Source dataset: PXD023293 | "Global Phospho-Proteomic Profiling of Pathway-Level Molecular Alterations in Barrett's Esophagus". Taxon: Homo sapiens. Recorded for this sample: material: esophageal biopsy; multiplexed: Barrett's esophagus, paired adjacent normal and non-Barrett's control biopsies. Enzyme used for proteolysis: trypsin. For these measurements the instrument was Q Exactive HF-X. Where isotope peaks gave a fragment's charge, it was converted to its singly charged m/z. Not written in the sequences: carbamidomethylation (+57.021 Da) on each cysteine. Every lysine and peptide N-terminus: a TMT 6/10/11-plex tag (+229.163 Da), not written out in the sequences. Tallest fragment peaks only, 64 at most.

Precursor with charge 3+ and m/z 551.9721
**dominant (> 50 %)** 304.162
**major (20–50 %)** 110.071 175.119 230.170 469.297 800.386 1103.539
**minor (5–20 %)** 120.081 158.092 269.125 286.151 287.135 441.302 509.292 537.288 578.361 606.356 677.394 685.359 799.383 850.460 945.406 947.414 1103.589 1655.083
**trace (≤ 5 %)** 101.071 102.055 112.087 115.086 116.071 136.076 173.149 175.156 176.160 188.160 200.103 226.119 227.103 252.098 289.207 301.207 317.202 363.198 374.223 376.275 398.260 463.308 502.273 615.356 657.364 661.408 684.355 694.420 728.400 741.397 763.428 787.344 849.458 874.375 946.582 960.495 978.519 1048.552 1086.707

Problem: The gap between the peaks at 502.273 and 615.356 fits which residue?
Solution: Here the gap is 113.083, a match for leucine or isoleucine (L/I) with its residue mass of 113.084.

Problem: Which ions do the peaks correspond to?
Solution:
175.12 y1
502.27 y4
615.36 y5
849.46 y7
1048.55 y9
301.21 b1
398.26 b2
469.30 b3
606.36 b4
677.39 b5
158.09 y1-NH3
286.15 y2-NH3
960.50 y8-NH3
441.30 a3
578.36 a4
269.13 internal AQS-H2O
287.14 internal AQS
101.07 Imm-Q
110.07 Imm-H
112.09 Imm-R-NH3
120.08 Imm-F
230.17 cleaved tag

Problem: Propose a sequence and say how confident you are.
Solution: APAHAQSFLAQQR (confidence 99%)

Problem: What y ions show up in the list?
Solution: y1, y4, y5, y7 and y9.

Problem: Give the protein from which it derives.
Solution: Protein Hook homolog 2 (HOOK2, Q96ED9), residues 683 to 695.

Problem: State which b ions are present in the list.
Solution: b1, b2, b3, b4 and b5.

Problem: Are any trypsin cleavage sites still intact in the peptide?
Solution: The peptide contains none.